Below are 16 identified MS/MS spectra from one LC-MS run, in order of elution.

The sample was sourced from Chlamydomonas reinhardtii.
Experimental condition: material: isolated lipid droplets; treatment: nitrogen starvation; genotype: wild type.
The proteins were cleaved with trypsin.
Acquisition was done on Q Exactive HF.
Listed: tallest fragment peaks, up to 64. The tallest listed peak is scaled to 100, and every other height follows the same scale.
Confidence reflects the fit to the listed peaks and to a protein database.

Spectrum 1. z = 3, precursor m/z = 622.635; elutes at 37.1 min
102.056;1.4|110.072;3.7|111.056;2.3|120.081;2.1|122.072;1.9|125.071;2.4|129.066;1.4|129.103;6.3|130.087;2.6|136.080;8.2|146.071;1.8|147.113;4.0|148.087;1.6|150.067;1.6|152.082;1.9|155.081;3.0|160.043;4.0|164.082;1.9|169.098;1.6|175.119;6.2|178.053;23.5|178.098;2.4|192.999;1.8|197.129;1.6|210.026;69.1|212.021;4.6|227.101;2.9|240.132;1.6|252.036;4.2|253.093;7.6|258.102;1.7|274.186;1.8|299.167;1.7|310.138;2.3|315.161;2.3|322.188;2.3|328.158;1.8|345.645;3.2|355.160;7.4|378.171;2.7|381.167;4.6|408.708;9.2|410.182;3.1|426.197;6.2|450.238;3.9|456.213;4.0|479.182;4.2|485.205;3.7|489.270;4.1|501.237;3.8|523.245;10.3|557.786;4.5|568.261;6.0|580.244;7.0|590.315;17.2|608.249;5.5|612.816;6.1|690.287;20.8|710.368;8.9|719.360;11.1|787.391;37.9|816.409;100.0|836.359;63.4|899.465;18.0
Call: HDPEQTAGITPETAEAAK 90%
PTMs: none
Molecular formula: C78H124N22O31
Calculated monoisotopic mass: 1864.8803 Da
Protein's organism: Chlamydomonas reinhardtii
Neutral mass: 1864.883 Da
Peaks accounted for: 102.06 imm(E), 110.07 imm(H), 129.07 int. AG, 129.10 y1-H2O, 130.09 y1-NH3, 147.11 y1, 227.10 int. PE, 253.09 b2, 345.65 b6-H2O++, 355.16 int. PEQ, 381.17 b7-H2O++, 408.71 y8++, 456.21 int. PEQT, 479.18 b4, 489.27 y5, 590.32 y6, 690.29 b6-H2O, 719.36 y7, 816.41 y8, 836.36 b8

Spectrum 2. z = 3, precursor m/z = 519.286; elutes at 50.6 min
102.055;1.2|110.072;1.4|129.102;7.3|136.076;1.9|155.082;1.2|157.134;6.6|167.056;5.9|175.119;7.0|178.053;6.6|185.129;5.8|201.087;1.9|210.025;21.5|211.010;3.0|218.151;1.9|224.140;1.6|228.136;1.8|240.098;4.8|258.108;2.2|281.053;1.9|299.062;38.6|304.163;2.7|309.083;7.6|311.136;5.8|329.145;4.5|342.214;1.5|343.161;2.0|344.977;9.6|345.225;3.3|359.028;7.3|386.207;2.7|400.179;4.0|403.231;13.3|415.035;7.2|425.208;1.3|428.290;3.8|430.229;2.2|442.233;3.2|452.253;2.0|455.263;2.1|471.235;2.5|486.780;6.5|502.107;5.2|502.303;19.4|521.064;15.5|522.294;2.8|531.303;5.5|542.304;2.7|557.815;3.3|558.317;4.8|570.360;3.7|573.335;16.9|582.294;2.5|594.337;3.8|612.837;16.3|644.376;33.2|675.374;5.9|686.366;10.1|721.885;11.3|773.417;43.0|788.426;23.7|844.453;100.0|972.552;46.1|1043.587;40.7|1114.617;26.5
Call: LAEQAAKAEAAVVER 99%
PTMs: none
Molecular formula: C66H114N20O23
Calculated monoisotopic mass: 1554.8366 Da
Protein's organism: Chlamydomonas reinhardtii
Neutral mass: 1554.836 Da
Peaks accounted for: 102.06 imm(E), 157.13 a2, 175.12 y1, 185.13 b2, 201.09 int. AE, 240.10 int. EQ-H2O, 258.11 int. EQ, 304.16 y2, 311.14 int. AEQ-H2O, 329.15 int. AEQ, 342.21 int. AAKA, 343.16 int. AEAA, 386.21 y3-NH3, 403.23 y3, 425.21 b4-NH3, 442.23 b4, 486.78 y9++, 502.30 y4, 522.29 y10++, 557.82 y11++, 573.34 y5, 612.84 y12-H2O++, 644.38 y6, 686.37 y13++, 721.89 y14++, 773.42 y7, 844.45 y8, 972.55 y9, 1043.59 y10, 1114.62 y11

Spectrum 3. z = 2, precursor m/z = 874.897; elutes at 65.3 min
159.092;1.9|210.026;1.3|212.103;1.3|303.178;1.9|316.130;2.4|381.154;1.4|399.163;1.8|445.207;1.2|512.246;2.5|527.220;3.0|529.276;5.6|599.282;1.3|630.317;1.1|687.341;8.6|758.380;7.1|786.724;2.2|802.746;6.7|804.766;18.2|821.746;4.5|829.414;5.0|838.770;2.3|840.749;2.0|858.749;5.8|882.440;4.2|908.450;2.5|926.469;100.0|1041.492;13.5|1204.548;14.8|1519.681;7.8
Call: QTWEYDPAAGTPEQR 99%
PTMs: none
Molecular formula: C76H109N21O27
Calculated monoisotopic mass: 1747.7802 Da
Protein's organism: Chlamydomonas reinhardtii
Neutral mass: 1747.779 Da
Peaks accounted for: 159.09 imm(W), 212.10 b2-H2O, 303.18 y2, 316.13 int. WE, 399.16 b3-NH3, 512.25 y4-NH3, 527.22 b4-H2O, 529.28 y4, 630.32 y5, 687.34 y6, 758.38 y7, 829.41 y8, 908.45 y9-H2O, 926.47 y9, 1041.49 y10, 1204.55 y11, 1519.68 y13

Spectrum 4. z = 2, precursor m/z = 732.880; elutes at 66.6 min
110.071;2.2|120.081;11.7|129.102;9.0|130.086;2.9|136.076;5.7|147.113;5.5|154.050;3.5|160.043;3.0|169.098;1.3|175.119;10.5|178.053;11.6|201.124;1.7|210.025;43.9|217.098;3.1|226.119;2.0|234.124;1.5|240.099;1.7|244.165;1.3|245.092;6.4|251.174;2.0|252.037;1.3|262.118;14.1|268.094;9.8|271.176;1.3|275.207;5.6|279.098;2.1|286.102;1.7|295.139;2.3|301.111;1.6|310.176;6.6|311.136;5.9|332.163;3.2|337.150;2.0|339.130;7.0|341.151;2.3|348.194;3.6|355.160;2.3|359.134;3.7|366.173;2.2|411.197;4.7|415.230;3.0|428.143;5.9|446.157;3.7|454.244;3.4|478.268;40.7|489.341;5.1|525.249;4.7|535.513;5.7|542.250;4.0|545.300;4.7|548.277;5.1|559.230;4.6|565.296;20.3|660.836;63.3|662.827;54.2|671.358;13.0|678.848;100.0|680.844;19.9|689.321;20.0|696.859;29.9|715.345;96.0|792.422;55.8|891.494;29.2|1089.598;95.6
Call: FNNPTVLNSPAYK 99%
PTMs: none
Molecular formula: C67H101N17O20
Calculated monoisotopic mass: 1463.7409 Da
Protein's organism: Chlamydomonas reinhardtii
Neutral mass: 1463.745 Da
Peaks accounted for: 120.08 imm(F), 129.10 y1-H2O, 130.09 y1-NH3, 136.08 imm(Y), 147.11 y1, 234.12 a2, 245.09 b2-NH3, 262.12 b2, 310.18 y2, 332.16 int. PAY, 359.13 b3-NH3, 478.27 y4, 545.30 y10++, 548.28 y5-NH3, 565.30 y5, 792.42 y7, 891.49 y8, 1089.60 y10

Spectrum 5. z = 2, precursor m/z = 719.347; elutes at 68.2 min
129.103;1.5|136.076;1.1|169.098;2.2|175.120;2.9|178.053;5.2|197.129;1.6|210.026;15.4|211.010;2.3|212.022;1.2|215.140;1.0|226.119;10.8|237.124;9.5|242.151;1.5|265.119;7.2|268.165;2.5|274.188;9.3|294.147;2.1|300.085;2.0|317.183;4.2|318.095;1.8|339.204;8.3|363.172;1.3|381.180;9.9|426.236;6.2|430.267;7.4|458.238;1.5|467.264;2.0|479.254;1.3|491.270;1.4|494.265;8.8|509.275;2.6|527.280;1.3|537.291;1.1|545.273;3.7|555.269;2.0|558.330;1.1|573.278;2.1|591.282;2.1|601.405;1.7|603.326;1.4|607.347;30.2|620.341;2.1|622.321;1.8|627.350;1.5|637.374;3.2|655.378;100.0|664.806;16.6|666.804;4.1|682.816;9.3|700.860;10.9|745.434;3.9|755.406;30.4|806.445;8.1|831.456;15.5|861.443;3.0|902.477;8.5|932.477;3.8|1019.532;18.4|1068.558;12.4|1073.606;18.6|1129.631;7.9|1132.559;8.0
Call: IQM[+15.9949]M[+15.9949]FPLSGPER 90%
PTMs: oxidation on M3 and oxidation on M4
Molecular formula: C62H100N16O19S2
Calculated monoisotopic mass: 1436.6792 Da
Protein's organism: Chlamydomonas reinhardtii
Neutral mass: 1436.679 Da
Peaks accounted for: 175.12 y1, 242.15 b2, 458.24 y4, 545.27 y5, 755.41 y7, 902.48 y8

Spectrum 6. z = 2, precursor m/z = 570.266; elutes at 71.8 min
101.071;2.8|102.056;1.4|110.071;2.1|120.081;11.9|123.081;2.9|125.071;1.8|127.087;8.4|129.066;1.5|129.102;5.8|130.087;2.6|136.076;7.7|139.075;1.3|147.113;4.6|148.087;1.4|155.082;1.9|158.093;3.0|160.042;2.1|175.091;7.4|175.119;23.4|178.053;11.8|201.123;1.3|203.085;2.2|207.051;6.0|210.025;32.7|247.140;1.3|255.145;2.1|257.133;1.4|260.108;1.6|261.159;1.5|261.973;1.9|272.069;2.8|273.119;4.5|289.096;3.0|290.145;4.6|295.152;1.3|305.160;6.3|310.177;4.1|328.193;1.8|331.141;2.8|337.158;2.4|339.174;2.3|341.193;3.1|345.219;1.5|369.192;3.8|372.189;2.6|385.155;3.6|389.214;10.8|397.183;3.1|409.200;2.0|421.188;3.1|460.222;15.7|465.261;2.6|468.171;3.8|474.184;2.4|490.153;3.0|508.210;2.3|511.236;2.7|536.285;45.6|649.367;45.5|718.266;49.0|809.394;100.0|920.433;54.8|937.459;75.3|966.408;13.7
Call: AMQC[+57.0215]LFVDR 90%
PTMs: carbamidomethylation on C4
Molecular formula: C48H78N14O14S2
Calculated monoisotopic mass: 1138.5263 Da
Protein's organism: Chlamydomonas reinhardtii
Neutral mass: 1138.517 Da
Peaks accounted for: 101.07 imm(Q), 120.08 imm(F), 158.09 y1-NH3, 175.09 a2, 175.12 y1, 203.09 b2, 260.11 int. MQ, 261.16 int. LF, 273.12 y2-NH3, 289.10 int. QC[+57.0215], 290.15 y2, 331.14 b3, 372.19 y3-NH3, 389.21 y3, 421.19 int. C[+57.0215]LF, 460.22 y7-H2O++, 536.29 y4, 649.37 y5, 809.39 y6, 920.43 y7-NH3, 937.46 y7

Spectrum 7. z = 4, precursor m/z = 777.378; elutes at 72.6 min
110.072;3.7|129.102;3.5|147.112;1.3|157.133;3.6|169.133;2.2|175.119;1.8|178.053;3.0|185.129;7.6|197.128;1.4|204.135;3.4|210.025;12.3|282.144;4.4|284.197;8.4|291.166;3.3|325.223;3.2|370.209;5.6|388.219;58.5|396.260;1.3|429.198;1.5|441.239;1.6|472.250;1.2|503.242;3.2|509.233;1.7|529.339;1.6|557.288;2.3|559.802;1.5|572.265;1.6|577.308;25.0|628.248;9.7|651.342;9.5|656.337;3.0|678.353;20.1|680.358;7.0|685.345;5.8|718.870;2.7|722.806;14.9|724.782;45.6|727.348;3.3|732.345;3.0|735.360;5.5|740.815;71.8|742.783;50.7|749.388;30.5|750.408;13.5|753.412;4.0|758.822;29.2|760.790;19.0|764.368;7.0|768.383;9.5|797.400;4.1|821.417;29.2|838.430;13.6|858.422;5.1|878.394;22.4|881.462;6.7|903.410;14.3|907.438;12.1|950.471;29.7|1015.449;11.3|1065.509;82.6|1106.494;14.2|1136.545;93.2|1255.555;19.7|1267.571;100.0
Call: [+42.0106]-AAPVKAEEVQVHYAGTAAQQHNNFDPSGK 90%
PTMs: acetylation on the N-terminus
Molecular formula: C135H204N40O45
Calculated monoisotopic mass: 3105.4904 Da
Protein's organism: Chlamydomonas reinhardtii
Neutral mass: 3105.483 Da
Peaks accounted for: 110.07 imm(H), 129.10 y1-H2O, 147.11 y1, 204.14 y2, 282.14 b3, 291.17 y3, 325.22 int. PVK, 370.21 y4-H2O, 388.22 y4, 396.26 int. APVK, 429.20 int. AEEV, 503.24 y5, 572.27 y10++, 651.34 b12++, 764.37 y7, 768.38 b14++, 821.42 b8-NH3, 838.43 b8, 878.39 y8, 903.41 y17++, 1015.45 y9, 1255.56 y23-NH3++

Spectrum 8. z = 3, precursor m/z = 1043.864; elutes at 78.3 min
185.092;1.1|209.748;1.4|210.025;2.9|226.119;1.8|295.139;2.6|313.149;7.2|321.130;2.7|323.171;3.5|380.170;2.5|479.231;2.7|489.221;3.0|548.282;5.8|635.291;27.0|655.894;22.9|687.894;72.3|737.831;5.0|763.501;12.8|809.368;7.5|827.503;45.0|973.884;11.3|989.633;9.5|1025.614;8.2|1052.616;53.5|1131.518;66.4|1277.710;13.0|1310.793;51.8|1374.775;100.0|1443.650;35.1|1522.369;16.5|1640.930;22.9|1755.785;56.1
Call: SPAGGHQPPSSQPSQPSQPPQPQPPM[+15.9949]LLIK 90%
PTMs: oxidation on M26
Molecular formula: C137H217N39O43S
Calculated monoisotopic mass: 3128.5713 Da
Neutral mass: 3128.570 Da
Peaks accounted for: 185.09 b2, 226.12 int. QP, 295.14 b4-H2O, 313.15 b4, 323.17 int. QPP, 489.22 b6-H2O, 548.28 int. PPQPQ, 635.29 b7, 655.89 y12-CH4SO++, 687.89 y12++, 763.50 y7-CH4SO, 827.50 y7, 1052.62 y9, 1131.52 b12, 1277.71 y11, 1374.78 y12, 1443.65 b15, 1755.79 b18

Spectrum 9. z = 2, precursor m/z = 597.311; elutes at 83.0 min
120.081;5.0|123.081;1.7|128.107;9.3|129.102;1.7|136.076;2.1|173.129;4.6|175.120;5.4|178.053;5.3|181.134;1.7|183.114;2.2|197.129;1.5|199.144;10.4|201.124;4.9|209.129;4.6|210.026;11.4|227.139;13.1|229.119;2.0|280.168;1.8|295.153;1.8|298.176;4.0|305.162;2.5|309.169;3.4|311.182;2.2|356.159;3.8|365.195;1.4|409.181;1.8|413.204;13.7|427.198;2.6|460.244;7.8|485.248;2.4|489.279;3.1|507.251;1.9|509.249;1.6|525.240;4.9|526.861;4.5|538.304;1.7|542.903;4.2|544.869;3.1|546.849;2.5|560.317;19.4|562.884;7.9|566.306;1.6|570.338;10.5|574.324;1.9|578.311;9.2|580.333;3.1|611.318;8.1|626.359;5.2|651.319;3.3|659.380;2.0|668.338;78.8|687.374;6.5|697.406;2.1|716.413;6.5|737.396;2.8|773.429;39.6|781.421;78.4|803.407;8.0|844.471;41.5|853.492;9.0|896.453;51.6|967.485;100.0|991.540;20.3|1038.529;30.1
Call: VPTDYATGTLR 85%
PTMs: none
Molecular formula: C52H84N14O18
Calculated monoisotopic mass: 1192.6088 Da
Protein's organism: Chlamydomonas reinhardtii
Neutral mass: 1192.607 Da
Peaks accounted for: 136.08 imm(Y), 175.12 y1, 197.13 b2, 280.17 b3-H2O, 298.18 b3, 413.20 b4, 781.42 y7, 896.45 y8

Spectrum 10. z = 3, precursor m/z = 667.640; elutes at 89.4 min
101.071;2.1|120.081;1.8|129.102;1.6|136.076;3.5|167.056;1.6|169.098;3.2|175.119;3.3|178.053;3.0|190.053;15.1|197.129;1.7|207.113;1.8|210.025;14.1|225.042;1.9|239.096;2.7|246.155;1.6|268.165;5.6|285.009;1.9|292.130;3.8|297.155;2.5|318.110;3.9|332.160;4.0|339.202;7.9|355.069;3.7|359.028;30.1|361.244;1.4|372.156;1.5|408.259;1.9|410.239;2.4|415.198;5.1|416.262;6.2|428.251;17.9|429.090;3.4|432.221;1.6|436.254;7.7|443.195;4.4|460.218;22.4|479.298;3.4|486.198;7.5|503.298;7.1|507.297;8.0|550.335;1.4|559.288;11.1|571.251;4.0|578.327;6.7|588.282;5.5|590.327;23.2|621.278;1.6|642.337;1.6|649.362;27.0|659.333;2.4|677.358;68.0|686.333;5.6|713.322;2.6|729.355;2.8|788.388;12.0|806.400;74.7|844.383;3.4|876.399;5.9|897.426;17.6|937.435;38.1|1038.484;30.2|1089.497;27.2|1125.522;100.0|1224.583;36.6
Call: [+42.0106]-M[+15.9949]QPAYQVSTMESSSGLAR 99%
PTMs: acetylation on the N-terminus and oxidation on M1
Molecular formula: C82H133N23O31S2
Calculated monoisotopic mass: 1999.8979 Da
Protein's organism: Chlamydomonas reinhardtii
Neutral mass: 1999.898 Da
Peaks accounted for: 101.07 imm(Q), 136.08 imm(Y), 169.10 int. PA, 175.12 y1, 190.05 b1, 246.16 y2, 292.13 int. YQ, 297.16 int. QPA, 318.11 b2, 332.16 int. PAY, 416.26 y4, 460.22 y9-H2O++, 486.20 b4, 503.30 y5, 559.29 int. PAYQV, 590.33 y6, 677.36 y7, 713.32 b6-CH4SO, 788.39 y8-H2O, 806.40 y8, 876.40 b7, 897.43 y17-H2O++, 937.44 y9, 1038.48 y10, 1125.52 y11, 1224.58 y12

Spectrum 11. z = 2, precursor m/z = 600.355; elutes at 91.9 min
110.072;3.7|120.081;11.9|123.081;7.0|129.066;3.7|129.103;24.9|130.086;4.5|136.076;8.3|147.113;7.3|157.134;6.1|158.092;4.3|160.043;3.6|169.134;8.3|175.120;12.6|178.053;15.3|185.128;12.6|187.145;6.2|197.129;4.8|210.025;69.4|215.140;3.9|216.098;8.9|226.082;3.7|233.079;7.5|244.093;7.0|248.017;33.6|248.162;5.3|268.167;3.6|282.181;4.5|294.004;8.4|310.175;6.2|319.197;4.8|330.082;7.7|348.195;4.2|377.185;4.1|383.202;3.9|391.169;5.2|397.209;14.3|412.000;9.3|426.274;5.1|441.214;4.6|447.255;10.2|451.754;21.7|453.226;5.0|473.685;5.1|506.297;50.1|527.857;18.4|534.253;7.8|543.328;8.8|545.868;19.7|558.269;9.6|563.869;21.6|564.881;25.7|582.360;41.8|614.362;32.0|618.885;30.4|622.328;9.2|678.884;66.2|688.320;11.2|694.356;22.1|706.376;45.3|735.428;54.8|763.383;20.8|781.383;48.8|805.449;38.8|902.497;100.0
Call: LALPVAEPVYK 99%
PTMs: none
Molecular formula: C58H94N12O15
Calculated monoisotopic mass: 1198.6962 Da
Protein's organism: Chlamydomonas reinhardtii
Neutral mass: 1198.695 Da
Peaks accounted for: 129.10 y1-H2O, 130.09 y1-NH3, 136.08 imm(Y), 147.11 y1, 157.13 a2, 185.13 b2, 268.17 int. PVA, 282.18 int. ALP, 310.18 y2, 397.21 int. PVAE, 451.75 y8++, 506.30 y4, 706.38 y6, 805.45 y7, 902.50 y8

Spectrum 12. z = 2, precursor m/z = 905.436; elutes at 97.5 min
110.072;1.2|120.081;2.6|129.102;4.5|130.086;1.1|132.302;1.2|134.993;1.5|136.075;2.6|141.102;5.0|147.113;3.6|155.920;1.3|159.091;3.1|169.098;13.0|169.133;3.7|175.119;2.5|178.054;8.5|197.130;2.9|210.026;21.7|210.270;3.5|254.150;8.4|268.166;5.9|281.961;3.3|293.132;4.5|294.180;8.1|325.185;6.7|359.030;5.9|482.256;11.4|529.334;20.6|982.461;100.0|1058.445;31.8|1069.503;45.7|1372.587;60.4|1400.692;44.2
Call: APVGLDTSSPSSGSSWFK 90%
PTMs: none
Molecular formula: C80H120N20O28
Calculated monoisotopic mass: 1808.8581 Da
Protein's organism: Chlamydomonas reinhardtii
Neutral mass: 1808.857 Da
Peaks accounted for: 120.08 imm(F), 129.10 y1-H2O, 130.09 y1-NH3, 141.10 a2, 147.11 y1, 159.09 imm(W), 169.10 b2, 169.13 int. PV-CO, 197.13 int. PV, 254.15 int. PVG, 268.17 b3, 294.18 y2, 325.19 b4, 982.46 y9, 1069.50 y10, 1372.59 y13

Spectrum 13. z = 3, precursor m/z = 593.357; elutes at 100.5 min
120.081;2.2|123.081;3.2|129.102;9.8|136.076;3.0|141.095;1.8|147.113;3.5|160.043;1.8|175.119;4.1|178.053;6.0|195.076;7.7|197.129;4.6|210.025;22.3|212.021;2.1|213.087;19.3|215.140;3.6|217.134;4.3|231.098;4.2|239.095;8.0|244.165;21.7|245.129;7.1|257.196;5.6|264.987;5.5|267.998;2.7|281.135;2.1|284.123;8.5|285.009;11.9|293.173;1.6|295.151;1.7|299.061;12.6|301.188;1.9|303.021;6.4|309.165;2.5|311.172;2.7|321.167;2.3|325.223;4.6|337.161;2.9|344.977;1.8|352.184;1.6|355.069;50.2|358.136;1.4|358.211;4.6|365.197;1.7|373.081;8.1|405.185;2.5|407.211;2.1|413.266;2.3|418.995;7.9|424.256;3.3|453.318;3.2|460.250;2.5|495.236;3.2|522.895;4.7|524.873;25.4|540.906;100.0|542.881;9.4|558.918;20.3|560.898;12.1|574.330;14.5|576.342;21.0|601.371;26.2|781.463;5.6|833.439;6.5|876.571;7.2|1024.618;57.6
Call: [+42.0106]-STAPVKKPVNLPFLPK 90%
PTMs: acetylation on the N-terminus
Molecular formula: C85H140N20O21
Calculated monoisotopic mass: 1777.0502 Da
Protein's organism: Chlamydomonas reinhardtii
Neutral mass: 1777.049 Da
Peaks accounted for: 120.08 imm(F), 129.10 y1-H2O, 147.11 y1, 213.09 b2-H2O, 231.10 b2, 244.17 y2, 284.12 b3-H2O, 301.19 y5++, 311.17 int. PVN, 325.22 int. PVK, 358.21 int. LPF, 424.26 int. PVNL, 453.32 int. PVKK, 601.37 y5, 1024.62 y9

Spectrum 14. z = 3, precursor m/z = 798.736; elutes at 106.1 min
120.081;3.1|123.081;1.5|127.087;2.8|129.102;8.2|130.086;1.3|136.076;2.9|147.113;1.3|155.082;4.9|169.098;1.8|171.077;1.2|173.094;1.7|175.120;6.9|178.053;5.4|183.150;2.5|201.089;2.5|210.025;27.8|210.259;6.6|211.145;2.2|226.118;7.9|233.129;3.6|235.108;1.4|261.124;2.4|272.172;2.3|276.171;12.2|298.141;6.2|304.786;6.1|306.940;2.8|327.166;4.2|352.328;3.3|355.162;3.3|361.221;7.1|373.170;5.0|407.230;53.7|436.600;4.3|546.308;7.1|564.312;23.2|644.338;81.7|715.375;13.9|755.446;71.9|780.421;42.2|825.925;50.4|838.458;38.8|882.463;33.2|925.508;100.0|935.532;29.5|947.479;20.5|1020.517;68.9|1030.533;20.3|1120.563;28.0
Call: GPAEFELPERDVEPLAPADSVR 90%
PTMs: none
Molecular formula: C105H164N28O36
Calculated monoisotopic mass: 2393.1863 Da
Protein's organism: Chlamydomonas reinhardtii
Neutral mass: 2393.186 Da
Peaks accounted for: 120.08 imm(F), 127.09 a2, 155.08 b2, 169.10 int. PA, 173.09 int. AE-CO, 175.12 y1, 183.15 int. LP-CO, 201.09 int. AE, 211.15 int. LP, 226.12 b3, 298.14 int. PAE, 327.17 a4, 355.16 b4, 361.22 y3, 373.17 int. ADSV, 644.34 y6, 715.38 y7, 825.93 y15++, 882.46 y16++, 925.51 y9, 1020.52 y18++, 1120.56 y20++

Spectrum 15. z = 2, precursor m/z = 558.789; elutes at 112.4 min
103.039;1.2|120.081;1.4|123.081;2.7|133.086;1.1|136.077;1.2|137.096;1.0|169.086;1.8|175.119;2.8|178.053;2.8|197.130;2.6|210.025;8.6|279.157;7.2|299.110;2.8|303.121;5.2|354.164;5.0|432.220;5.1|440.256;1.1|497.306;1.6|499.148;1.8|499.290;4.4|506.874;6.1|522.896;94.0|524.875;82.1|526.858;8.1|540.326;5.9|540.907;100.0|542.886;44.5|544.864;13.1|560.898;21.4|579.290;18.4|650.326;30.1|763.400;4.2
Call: [-17.0265]-QIELAFQER 90%
PTMs: cyclisation to pyroglutamate on the N-terminus
Molecular formula: C50H77N13O16
Calculated monoisotopic mass: 1115.5611 Da
Protein's organism: Chlamydomonas reinhardtii
Neutral mass: 1115.563 Da
Peaks accounted for: 120.08 imm(F), 175.12 y1, 197.13 a2, 354.16 b3, 432.22 y3, 579.29 y4, 650.33 y5

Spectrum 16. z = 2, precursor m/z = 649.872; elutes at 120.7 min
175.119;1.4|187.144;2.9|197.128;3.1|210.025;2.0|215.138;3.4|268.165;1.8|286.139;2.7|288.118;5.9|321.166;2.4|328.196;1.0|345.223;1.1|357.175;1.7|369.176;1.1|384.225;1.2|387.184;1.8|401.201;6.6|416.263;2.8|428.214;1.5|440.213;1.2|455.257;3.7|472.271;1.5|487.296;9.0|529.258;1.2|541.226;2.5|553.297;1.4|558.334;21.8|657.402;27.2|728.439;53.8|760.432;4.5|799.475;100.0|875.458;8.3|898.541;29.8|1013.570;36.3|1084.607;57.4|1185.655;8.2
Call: LTADVAAVAAALGR 99%
PTMs: none
Molecular formula: C56H99N17O18
Calculated monoisotopic mass: 1297.7354 Da
Protein's organism: Chlamydomonas reinhardtii
Neutral mass: 1297.729 Da
Peaks accounted for: 175.12 y1, 187.14 a2, 197.13 b2-H2O, 215.14 b2, 268.17 b3-H2O, 286.14 int. ADV, 288.12 int. TAD, 328.20 y3-NH3, 345.22 y3, 357.18 int. ADVA, 387.18 int. TADV, 401.20 b4, 416.26 y4, 487.30 y5, 553.30 b6-H2O, 558.33 y6, 657.40 y7, 728.44 y8, 799.48 y9, 898.54 y10, 1013.57 y11, 1084.61 y12, 1185.66 y13